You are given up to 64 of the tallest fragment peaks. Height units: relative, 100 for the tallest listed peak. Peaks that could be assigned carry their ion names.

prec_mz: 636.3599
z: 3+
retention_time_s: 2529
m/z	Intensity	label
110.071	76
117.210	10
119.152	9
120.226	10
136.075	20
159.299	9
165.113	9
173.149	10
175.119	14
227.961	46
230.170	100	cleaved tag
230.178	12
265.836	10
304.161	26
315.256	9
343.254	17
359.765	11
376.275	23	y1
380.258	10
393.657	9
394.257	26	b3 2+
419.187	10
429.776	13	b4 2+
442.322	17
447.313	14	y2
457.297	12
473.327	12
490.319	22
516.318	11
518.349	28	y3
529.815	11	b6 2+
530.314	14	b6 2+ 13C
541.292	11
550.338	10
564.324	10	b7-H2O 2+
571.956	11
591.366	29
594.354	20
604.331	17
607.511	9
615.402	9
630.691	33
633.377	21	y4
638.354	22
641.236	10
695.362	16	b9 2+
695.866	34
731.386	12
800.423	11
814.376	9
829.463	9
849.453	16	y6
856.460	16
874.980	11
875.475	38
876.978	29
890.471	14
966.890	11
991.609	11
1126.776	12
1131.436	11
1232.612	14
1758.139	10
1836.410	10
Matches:
#1 (tmt)-AK(tmt)EAAESEDAAK(tmt) | 99%
Calculated monoisotopic mass: 1906.0616 Da
Mass error: -2.0 ppm
Matched intensity: 26%
Bonds covered: 7 of 11
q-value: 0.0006
Source protein: Large ribosomal subunit protein eL13 (RpL13, P41126)
Position in protein: 199-210
Taxon: Drosophila melanogaster
Neutral mass: 1906.058 Da

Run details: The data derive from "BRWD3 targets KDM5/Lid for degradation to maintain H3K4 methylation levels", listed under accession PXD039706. The biological material was derived from Drosophila melanogaster. The sample: material: embryos; time: 18-24 h after egg laying; extract: anti-HA immunoprecipitation; mixed conditions: BRWD3-HA IP and Oregon-R control IP, 3 replicates each. The proteins were cleaved with trypsin. The peptide ions were fragmented by HCD; the mass spectrometer was Orbitrap Fusion.